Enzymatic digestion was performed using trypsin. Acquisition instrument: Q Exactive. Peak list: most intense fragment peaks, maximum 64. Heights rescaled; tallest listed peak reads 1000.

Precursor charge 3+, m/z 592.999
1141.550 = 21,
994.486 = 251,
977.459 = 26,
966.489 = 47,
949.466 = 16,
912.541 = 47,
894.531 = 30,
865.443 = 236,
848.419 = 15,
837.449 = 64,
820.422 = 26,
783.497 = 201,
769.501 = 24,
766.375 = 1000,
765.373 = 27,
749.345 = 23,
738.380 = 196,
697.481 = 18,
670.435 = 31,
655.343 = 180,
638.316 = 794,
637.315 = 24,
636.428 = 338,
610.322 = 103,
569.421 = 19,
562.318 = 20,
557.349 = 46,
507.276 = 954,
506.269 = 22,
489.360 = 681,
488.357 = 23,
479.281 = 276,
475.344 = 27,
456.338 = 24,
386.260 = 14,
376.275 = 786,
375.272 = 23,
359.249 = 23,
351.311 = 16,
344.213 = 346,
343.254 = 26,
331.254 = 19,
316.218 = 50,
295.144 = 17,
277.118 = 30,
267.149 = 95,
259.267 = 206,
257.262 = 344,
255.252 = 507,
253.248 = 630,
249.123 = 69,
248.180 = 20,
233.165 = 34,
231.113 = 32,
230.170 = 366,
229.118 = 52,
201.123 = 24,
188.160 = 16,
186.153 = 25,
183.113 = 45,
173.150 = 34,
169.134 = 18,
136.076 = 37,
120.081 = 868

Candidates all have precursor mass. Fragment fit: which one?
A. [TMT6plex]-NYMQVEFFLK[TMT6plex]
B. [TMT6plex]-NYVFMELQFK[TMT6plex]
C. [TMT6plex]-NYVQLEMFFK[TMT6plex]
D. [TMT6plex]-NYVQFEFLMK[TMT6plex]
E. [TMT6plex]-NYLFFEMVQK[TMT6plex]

Best fit: A
Totals of matched b and y ions: 12 for A, 3 for B, 3 for C, 3 for D and 3 for E.

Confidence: near certain, 99%
Matched peaks: 120.081 -> imm(F), 136.076 -> imm(Y), 201.123 -> internal-VE-CO, 229.118 -> internal-VE, 230.170 -> cleaved tag, 249.123 -> internal-EF-CO, 267.149 -> internal-FF-CO, 277.118 -> internal-EF, 295.144 -> internal-FF, 316.218 -> a1, 344.213 -> b1, 359.249 -> y1-NH3, 376.275 -> y1, 479.281 -> a2, 489.360 -> y2, 507.276 -> b2, 610.322 -> a3, 636.428 -> y3, 638.316 -> b3, 738.380 -> a4, 749.345 -> b4-NH3, 766.375 -> b4, 783.497 -> y4, 837.449 -> a5, 848.419 -> b5-NH3, 865.443 -> b5, 894.531 -> y5-H2O, 912.541 -> y5, 966.489 -> a6, 977.459 -> b6-NH3, 994.486 -> b6, 1141.550 -> b7